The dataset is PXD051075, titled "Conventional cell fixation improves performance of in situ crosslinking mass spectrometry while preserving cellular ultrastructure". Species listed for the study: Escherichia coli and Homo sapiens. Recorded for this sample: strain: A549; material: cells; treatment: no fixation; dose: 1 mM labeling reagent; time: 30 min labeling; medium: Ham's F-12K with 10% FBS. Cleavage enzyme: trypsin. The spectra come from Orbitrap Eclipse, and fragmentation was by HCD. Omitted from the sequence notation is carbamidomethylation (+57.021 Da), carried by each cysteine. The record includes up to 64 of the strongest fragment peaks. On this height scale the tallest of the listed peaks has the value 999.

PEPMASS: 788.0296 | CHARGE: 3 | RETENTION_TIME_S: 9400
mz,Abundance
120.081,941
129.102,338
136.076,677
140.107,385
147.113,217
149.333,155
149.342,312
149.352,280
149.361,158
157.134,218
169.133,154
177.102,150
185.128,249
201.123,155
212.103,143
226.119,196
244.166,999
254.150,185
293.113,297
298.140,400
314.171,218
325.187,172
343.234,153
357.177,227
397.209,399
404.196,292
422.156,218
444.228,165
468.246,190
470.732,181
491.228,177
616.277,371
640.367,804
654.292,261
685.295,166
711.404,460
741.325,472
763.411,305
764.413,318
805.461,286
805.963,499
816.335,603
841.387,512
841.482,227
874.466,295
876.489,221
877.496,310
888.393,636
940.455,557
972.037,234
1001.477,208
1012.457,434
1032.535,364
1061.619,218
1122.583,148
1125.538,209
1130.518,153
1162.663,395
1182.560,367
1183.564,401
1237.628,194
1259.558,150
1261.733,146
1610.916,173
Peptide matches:
1. MQK(+56.03)GDPQVYEELFSYSCPK (likely)
Precursor neutral mass: 2361.067 Da
Peak labels: y1 at 147.113, y2 at 244.166, y3 at 404.196, y4 at 491.228, y5 at 654.292, y6 at 741.325, y7 at 888.393, y8 at 1001.477, y9 at 1130.518, y10 at 1259.558, b3 at 444.228, b5 at 616.277, b7 at 841.387, b8 at 940.455, b8++ at 470.732, y1-H2O at 129.102, internal PQV at 325.187, internal K(+56.03)GD at 357.177, internal YEE at 422.156, immonium F at 120.081, immonium Y at 136.076